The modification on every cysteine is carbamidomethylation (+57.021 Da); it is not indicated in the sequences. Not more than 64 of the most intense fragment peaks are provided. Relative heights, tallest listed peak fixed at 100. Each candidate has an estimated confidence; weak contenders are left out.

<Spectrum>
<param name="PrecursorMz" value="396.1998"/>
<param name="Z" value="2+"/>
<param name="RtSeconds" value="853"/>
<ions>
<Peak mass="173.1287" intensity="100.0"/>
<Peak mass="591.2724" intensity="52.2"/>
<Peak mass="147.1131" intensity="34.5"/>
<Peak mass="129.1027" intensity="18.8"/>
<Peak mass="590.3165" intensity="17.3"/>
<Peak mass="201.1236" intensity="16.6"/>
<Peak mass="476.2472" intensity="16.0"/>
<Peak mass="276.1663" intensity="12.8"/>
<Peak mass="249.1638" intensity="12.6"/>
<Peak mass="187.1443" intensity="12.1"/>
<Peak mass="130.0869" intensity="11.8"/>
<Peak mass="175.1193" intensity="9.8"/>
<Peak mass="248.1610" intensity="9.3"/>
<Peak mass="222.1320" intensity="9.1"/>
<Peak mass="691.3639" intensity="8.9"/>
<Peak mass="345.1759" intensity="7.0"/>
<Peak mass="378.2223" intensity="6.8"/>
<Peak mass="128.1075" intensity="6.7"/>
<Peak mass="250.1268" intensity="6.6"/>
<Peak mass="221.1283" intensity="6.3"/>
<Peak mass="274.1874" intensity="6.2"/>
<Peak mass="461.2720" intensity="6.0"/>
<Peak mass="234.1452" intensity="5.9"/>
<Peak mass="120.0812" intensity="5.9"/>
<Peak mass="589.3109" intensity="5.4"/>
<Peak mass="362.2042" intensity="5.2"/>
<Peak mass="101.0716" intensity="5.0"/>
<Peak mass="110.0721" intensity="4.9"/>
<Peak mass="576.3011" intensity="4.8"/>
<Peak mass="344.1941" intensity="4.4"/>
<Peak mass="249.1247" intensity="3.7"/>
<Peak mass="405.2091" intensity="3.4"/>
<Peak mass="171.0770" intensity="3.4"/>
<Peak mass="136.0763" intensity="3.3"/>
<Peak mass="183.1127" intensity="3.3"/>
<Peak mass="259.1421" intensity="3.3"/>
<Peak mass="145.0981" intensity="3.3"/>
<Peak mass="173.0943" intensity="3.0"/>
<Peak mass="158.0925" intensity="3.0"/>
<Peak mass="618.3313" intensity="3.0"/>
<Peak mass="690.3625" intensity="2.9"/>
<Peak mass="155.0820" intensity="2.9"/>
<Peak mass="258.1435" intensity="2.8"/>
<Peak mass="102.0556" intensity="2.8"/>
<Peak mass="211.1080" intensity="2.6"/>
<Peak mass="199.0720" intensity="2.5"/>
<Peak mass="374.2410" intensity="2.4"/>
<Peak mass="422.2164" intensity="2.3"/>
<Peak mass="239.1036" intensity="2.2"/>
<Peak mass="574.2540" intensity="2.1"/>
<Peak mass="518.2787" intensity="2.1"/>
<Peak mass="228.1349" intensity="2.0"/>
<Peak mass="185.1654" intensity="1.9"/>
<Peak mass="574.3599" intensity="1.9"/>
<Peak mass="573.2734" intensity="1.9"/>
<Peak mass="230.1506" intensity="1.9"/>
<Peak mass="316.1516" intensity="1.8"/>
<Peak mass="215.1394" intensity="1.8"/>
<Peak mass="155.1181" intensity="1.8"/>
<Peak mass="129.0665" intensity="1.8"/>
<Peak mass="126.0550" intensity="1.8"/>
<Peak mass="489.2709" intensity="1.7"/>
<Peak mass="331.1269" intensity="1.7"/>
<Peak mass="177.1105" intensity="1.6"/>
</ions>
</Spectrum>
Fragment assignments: 102.0556 = imm. E, 158.0925 = y1-NH3, 173.1287 = a2, 175.1193 = y1, 183.1127 = b2-H2O, 201.1236 = b2, 259.1421 = y2-NH3, 276.1663 = y2, 316.1516 = b3, 405.2091 = y3, 476.2472 = y4, 574.2540 = y5-NH3, 591.2724 = y5
Peptide call: SLDAETR, favoured; or SIDAETR, outside chance
These differ only by I and L, which have the same mass.
Observed mass: 790.385 Da

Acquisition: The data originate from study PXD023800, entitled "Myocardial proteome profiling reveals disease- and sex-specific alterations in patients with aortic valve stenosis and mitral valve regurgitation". This one is from Homo sapiens. Left ventricular myocardial biopsies from patients with aortic valve stenosis, mitral valve regurgitation and healthy donor hearts were profiled by label-free proteomics to find disease- and sex-specific protein changes. Individual samples were measured on an Orbitrap Fusion, and a pooled reference peptide mix from all groups was measured on a Q Exactive HF-X. Enzymatic digestion was performed using trypsin. Tandem mass spectra were obtained by HCD.